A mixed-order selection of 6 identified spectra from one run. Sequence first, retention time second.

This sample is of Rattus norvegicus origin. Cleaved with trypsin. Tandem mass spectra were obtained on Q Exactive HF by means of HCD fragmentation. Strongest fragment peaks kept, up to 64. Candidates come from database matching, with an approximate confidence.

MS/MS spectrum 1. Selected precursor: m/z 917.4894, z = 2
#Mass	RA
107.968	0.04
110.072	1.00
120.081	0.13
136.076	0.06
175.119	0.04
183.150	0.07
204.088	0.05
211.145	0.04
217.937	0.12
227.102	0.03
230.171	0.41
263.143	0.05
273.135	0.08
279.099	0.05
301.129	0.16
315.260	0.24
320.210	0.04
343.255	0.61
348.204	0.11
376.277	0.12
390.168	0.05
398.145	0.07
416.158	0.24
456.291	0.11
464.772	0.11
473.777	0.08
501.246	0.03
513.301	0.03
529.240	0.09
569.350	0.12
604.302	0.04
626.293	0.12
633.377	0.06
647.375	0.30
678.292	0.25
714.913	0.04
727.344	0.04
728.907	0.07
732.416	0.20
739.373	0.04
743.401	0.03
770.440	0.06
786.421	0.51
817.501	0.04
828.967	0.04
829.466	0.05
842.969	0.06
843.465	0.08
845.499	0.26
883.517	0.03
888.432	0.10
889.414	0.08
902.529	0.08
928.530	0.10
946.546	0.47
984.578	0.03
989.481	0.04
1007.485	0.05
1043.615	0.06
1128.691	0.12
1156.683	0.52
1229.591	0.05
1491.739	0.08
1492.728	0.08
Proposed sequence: [TMT6plex]-LPEYITPIHYDLM
Est. probability: 99%
Alternative assignments: none close
Peak identities:
  263.143 y2
  678.292 y5
  888.432 y7
  989.481 y8
  343.255 b1
  569.350 b3
  732.416 b4
  845.499 b5
  946.546 b6
  1156.683 b8
  647.375 b9^2
  728.907 b10^2
  786.421 b11^2
  842.969 b12^2
  928.530 b6-18
  315.260 a1
  817.501 a5
  1128.691 a8
  183.150 PI-28 internal
  211.145 PI internal
  227.102 PE internal
  273.135 HY-28 internal
  279.099 YD internal
  301.129 HY internal
  348.204 PIH internal
  390.168 PEY internal
  416.158 HYD internal
  529.240 IHYD internal
  604.302 PEYIT internal
  626.293 PIHYD internal
  110.072 immonium H
  136.076 immonium Y
  230.171 tag ion
  843.465 b12^2 iso1
Eluted at 50.9 min

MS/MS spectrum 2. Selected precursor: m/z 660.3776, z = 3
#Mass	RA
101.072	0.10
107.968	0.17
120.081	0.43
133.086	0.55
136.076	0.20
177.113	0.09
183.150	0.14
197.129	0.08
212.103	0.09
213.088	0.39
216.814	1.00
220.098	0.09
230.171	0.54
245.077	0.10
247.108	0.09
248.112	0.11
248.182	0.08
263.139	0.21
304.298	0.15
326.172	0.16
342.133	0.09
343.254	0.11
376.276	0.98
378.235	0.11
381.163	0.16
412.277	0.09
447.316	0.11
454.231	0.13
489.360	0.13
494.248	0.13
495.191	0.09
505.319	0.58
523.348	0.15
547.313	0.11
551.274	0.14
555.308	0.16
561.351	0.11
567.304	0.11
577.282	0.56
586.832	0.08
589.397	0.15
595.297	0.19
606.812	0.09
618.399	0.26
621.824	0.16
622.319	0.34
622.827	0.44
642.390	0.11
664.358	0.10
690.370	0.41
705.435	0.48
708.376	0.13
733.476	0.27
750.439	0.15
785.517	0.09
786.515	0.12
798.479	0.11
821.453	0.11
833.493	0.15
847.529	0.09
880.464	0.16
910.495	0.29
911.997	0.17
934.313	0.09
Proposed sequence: [TMT6plex]-C[Trioxidation]LTLLPDLQSLEK[TMT6plex]
Est. probability: 90%
Alternative assignments: none close
Peak identities:
  376.276 y1
  505.319 y2
  618.399 y3
  705.435 y4
  833.493 y5
  381.163 b1
  494.248 b2
  595.297 b3
  708.376 b4
  577.282 b3-18
  690.370 b4-18
  567.304 a3
  326.172 LPD internal
  454.231 PDLQ internal
  101.072 immonium Q
  230.171 tag ion
Eluted at 55.4 min

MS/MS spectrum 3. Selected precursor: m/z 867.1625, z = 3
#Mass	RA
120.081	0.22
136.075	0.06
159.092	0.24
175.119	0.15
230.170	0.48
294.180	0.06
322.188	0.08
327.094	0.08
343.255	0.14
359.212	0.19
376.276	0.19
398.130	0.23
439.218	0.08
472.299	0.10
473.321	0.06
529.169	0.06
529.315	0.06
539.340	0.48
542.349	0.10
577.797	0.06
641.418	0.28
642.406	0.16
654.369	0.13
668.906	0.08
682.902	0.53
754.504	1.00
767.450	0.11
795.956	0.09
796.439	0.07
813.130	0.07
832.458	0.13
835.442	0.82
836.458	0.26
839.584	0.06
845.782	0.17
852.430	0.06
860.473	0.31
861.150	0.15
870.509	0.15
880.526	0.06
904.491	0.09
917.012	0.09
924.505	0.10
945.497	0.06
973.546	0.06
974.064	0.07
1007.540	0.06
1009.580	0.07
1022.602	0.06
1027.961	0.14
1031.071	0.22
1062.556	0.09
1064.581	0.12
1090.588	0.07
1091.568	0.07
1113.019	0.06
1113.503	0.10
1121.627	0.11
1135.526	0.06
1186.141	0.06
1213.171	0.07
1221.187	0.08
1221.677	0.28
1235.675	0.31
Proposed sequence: [TMT6plex]-EIGLW[Dioxidation]FK[TMT6plex]PEELIDYK[TMT6plex]
Est. probability: 90%
Alternative assignments: none close
Peak identities:
  376.276 y1
  539.340 y2
  654.369 y3
  767.450 y4
  880.526 y5
  1009.580 y6
  1235.675 y8
  870.509 y10^2
  1064.581 y13^2
  359.212 b1
  472.299 b2
  529.315 b3
  642.406 b4
  860.473 b5
  1007.540 b6
  682.902 b7^2
  795.956 b9^2
  917.012 b11^2
  973.546 b12^2
  1031.071 b13^2
  861.150 precursor-18^3
  120.081 immonium F
  136.075 immonium Y
  159.092 immonium W
  230.170 tag ion
Eluted at 49.8 min

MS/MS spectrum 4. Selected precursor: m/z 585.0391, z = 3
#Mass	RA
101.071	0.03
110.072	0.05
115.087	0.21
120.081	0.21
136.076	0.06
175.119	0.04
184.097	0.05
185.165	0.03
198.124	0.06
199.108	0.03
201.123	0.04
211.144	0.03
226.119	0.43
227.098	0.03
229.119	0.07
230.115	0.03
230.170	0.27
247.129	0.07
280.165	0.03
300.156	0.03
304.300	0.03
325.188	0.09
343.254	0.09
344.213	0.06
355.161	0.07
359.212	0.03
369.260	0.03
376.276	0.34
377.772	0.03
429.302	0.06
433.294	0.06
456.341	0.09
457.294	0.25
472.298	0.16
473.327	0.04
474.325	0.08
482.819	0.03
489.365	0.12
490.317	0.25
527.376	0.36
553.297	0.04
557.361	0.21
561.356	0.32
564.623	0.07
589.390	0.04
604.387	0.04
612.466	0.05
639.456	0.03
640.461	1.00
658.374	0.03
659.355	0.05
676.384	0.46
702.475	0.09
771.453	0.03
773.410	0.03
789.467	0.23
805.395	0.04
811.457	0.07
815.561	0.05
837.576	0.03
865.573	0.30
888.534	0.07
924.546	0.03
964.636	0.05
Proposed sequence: [TMT6plex]-LLALPQVLDANK[TMT6plex]
Est. probability: 99%
Alternative assignments: none close
Peak identities:
  376.276 y1
  490.317 y2
  561.356 y3
  676.384 y4
  789.467 y5
  888.534 y6
  343.254 b1
  456.341 b2
  527.376 b3
  640.461 b4
  865.573 b6
  964.636 b7
  658.374 y4-18
  659.355 y4-17
  771.453 y5-18
  612.466 a4
  837.576 a6
  198.124 PQ-28 internal
  201.123 LD-28 internal
  211.144 LP internal
  226.119 PQ internal
  229.119 LD internal
  300.156 LDA internal
  325.188 PQV internal
  553.297 PQVLD internal
  101.071 immonium Q
  230.170 tag ion
Eluted at 51.0 min

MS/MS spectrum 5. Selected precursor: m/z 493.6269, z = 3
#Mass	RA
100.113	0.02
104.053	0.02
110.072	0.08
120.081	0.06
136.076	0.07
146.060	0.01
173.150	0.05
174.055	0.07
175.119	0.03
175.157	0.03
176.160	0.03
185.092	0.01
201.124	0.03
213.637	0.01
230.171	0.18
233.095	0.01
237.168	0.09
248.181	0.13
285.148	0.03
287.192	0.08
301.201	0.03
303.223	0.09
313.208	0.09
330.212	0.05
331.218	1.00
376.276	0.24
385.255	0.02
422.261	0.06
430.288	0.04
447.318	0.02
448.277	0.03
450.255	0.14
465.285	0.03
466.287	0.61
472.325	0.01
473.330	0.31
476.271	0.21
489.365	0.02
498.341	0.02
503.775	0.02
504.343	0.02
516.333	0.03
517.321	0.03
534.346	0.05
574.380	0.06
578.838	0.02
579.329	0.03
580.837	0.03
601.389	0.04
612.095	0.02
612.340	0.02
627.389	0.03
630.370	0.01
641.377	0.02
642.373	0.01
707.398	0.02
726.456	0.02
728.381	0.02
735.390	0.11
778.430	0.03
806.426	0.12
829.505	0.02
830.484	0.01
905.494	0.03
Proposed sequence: [TMT6plex]-TVSW[Dioxidation]AVTPK[TMT6plex]
Est. probability: 90%
Alternative assignments: none close
Peak identities:
  376.276 y1
  473.330 y2
  237.168 y2^2
  574.380 y3
  331.218 b1
  430.288 b2
  517.321 b3
  735.390 b4
  806.426 b5
  905.494 b6
  303.223 a1
  707.398 a4
  778.430 a5
  201.124 VT internal
  230.171 tag ion
Eluted at 37.0 min

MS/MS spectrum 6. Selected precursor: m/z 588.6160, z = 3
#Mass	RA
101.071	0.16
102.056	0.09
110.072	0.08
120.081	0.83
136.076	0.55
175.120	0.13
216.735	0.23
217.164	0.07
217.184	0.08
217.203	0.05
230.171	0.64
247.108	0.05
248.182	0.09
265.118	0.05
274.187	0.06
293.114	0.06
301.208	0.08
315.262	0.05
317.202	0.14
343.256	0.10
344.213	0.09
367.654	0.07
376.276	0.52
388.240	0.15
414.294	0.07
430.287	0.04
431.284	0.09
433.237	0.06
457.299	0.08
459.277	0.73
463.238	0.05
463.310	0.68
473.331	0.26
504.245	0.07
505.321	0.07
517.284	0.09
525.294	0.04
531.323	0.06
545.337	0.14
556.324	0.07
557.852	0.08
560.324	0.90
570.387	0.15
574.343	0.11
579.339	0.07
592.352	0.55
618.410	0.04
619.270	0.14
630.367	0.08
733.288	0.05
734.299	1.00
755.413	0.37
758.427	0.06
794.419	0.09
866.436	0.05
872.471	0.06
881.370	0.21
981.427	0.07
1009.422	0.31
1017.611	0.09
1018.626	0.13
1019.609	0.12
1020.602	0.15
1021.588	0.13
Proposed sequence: [TMT6plex]-NC[Carbamidomethyl]N[Deamidated]DFQYESK[TMT6plex]
Est. probability: 99%
Alternative assignments: none close
Peak identities:
  376.276 y1
  463.310 y2
  592.352 y3
  755.413 y4
  344.213 b1
  504.245 b2
  619.270 b3
  734.299 b4
  881.370 b5
  1009.422 b6
  574.343 y3-18
  433.237 y5-18^2
  981.427 a6
  265.118 YE-28 internal
  293.114 YE internal
  101.071 immonium Q
  102.056 immonium E
  120.081 immonium F
  136.076 immonium Y
  230.171 tag ion
Eluted at 26.2 min